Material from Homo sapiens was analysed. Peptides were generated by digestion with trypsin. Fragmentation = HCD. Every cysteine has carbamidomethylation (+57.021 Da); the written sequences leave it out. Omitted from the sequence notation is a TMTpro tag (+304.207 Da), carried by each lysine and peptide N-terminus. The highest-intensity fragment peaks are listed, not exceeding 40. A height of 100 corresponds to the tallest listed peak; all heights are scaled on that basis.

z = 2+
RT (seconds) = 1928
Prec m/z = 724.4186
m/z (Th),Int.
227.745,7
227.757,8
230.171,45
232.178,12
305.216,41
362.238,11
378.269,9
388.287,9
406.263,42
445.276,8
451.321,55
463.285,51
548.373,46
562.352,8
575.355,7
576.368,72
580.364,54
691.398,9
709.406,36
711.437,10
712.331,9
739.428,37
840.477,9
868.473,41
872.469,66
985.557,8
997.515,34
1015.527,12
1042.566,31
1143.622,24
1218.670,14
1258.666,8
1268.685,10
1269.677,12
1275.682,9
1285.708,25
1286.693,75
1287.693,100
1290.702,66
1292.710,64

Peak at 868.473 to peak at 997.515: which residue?
For a gap of 129.042, the match is glutamate (E), with residue mass 129.043.

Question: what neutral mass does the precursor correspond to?
Taking the proton mass 1.00728 off the m/z and then multiplying by 2 gives 1446.823 Da.

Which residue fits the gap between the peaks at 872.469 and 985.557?
The gap equals 113.088 and corresponds to leucine or isoleucine (L/I), which has a residue mass of 113.084.

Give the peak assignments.
b3 at 576.368, y4 at 872.469, y1 at 451.321, y2 at 580.364, b2 at 463.285, a3 at 548.373, b1 at 406.263, b5 at 868.473, tag ion at 305.216, b4 at 739.428, y3 at 709.406, b6 at 997.515, y6 at 1042.566, a4 at 711.437, y3-H2O at 691.398, a5 at 840.477, a1 at 378.269, y2-H2O at 562.352, y5 at 985.557, b2-H2O at 445.276

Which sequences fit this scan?
- TGIYEEK (99%)

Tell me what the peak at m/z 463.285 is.
The peak at m/z 463.285 belongs to b2, i.e. the first 2 residues (TG), charge 1+.